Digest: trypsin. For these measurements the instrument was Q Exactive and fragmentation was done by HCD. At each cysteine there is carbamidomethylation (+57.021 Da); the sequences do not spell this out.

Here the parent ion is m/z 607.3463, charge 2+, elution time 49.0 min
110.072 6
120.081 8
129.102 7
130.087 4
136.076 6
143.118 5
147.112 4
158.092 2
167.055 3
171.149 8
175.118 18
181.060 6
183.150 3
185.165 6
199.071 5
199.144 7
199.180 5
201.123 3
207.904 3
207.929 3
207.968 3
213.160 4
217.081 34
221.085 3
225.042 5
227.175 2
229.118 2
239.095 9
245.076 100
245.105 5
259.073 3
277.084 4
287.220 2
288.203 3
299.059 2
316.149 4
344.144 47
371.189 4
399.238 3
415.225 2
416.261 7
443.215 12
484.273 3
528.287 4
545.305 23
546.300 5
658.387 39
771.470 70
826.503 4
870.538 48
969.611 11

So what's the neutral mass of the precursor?
Applying (m/z − 1.00728) × 2 yields 1212.678 Da.

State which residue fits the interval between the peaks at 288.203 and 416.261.
The step is 128.058; glutamine (Q) has residue mass 128.059 and matches it.

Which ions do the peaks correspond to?
158.092 [y1-17] | 171.149 [int. VV-28] | 175.118 [y1] | 185.165 [int. VL-28] | 199.144 [int. VV] | 199.180 [int. LI-28] | 201.123 [int. EV-28] | 213.160 [int. VL] | 217.081 [a2] | 227.175 [int. LI] | 229.118 [int. EV] | 245.076 [b2] | 288.203 [y2] | 316.149 [a3] | 344.144 [b3] | 371.189 [int. IEQ] | 399.238 [y3-17] | 416.261 [y3] | 443.215 [b4] | 484.273 [int. LIEQ] | 545.305 [y4] | 658.387 [y5] | 771.470 [y6] | 870.538 [y7] | 969.611 [y8]

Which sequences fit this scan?
DEVVLIEQLR [high]

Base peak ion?
The peak at m/z 245.076 belongs to b2, i.e. the first 2 residues (DE), charge 1+.

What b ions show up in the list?
b2, b3 and b4.